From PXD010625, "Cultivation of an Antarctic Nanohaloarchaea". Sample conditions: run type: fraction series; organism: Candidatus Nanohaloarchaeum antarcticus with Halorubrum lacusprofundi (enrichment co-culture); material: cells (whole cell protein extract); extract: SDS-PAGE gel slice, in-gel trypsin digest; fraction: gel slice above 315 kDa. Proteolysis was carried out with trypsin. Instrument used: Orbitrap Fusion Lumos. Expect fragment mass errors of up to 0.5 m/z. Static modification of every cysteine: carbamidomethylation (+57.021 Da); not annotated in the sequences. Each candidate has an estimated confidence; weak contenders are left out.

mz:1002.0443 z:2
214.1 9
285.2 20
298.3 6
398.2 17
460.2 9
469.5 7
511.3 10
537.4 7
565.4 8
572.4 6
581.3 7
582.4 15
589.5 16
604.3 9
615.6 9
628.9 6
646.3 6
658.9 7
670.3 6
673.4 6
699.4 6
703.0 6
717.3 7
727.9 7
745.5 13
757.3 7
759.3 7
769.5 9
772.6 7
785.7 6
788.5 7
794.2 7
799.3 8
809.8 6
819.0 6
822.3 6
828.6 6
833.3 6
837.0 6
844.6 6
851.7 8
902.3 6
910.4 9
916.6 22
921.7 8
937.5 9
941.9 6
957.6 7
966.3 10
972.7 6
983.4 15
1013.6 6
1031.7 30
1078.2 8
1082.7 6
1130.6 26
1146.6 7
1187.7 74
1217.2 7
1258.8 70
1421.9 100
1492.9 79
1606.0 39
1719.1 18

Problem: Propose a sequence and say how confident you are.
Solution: NVALLAYAGVDLVDETLAR (99%)

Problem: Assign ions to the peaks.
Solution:
1421.9 → y13
1492.9 → y14
1187.7 → y11
1258.8 → y12
1606.0 → y15
1031.7 → y9
1130.6 → y10
916.6 → y8
285.2 → b3
1719.1 → y16
398.2 → b4
589.5 → y5
582.4 → b6
745.5 → b7
511.3 → b5
460.2 → y4
214.1 → b2
799.3 → b8-NH3
565.4 → b6-NH3
788.5 → a8
972.7 → b10
572.4 → y5-NH3
1013.6 → y9-H2O